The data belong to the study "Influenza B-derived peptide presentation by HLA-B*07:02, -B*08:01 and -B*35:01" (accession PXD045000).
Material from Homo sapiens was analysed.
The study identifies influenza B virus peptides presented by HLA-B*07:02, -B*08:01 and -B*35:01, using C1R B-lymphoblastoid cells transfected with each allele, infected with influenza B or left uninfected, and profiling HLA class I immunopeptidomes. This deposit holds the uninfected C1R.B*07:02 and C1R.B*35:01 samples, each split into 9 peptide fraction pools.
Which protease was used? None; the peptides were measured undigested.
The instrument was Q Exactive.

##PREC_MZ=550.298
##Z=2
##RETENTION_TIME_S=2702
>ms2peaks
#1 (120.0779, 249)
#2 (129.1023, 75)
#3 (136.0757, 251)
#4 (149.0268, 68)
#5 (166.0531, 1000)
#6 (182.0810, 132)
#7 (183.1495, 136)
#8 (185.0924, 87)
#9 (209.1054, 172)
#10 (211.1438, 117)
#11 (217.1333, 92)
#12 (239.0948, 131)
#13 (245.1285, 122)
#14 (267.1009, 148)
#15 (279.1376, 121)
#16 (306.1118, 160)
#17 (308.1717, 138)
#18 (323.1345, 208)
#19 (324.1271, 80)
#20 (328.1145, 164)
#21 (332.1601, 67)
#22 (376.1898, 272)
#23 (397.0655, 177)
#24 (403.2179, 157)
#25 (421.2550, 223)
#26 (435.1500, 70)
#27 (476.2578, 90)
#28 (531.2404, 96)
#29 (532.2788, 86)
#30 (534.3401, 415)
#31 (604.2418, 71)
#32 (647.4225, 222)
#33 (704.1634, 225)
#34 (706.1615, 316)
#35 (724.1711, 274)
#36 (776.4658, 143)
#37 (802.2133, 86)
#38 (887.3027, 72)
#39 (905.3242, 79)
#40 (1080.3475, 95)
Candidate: HAVILLEGTM[Oxidation]
Est. probability: 0.99
Could also be: none close
Modifications: oxidation on M10
Matched intensity: 39%
Bonds covered: 8 of 9
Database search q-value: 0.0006
Taxon: Homo sapiens
Interpreted peaks:
166.0531: y1
209.1054: b2
267.1009: y2
306.1118: y3-18
308.1717: b3
421.2550: b4
435.1500: y4-18
534.3401: b5
647.4225: b6
776.4658: b7